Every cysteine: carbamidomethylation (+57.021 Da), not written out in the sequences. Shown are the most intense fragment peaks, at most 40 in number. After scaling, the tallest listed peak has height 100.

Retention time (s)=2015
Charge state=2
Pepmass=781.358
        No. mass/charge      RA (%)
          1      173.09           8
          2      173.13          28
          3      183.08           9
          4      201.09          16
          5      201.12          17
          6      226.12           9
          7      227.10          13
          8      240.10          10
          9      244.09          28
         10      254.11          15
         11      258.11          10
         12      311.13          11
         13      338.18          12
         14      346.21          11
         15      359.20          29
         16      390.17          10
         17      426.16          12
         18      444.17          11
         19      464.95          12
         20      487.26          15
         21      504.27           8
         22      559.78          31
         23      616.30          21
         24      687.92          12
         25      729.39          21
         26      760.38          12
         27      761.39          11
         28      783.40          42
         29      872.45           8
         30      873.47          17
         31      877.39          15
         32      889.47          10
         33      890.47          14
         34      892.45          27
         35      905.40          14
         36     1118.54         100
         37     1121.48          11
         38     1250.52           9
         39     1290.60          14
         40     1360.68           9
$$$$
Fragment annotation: y3 +PSR = 359.20, y4 +Q = 487.26, y5 +E = 616.30, y6 +L = 729.39, y7 +Y = 892.45, y9 +PE = 1118.54, y9++ = 559.78, y11 +GD = 1290.60, b2 +Q[+0.9840]A = 201.09, b5 +AGD = 444.17, b2-H2O = 183.08, b3-H2O = 254.11, b4-H2O = 311.13, b5-H2O = 426.16, a2 = 173.09, int. QP = 226.12, int. PE = 227.10, int. EQ-H2O = 240.10, int. AGD = 244.09, int. EQ = 258.11, int. PEY = 390.17
Plausible peptides: {"Q[+0.9840]AAGDPEYLEQPSR": "confident"}
Monoisotopic mass: 1560.7056 Da
Matched intensity: 61%
Backbone bonds with an ion: 8 of 13
Organism: Homo sapiens
Precursor neutral mass: 1560.701 Da
Stretches of unproven order: Q1-A2, G4-D5, P6-E7, P12-R14

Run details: The sample analysed here came from Homo sapiens. The fragmentation method was HCD.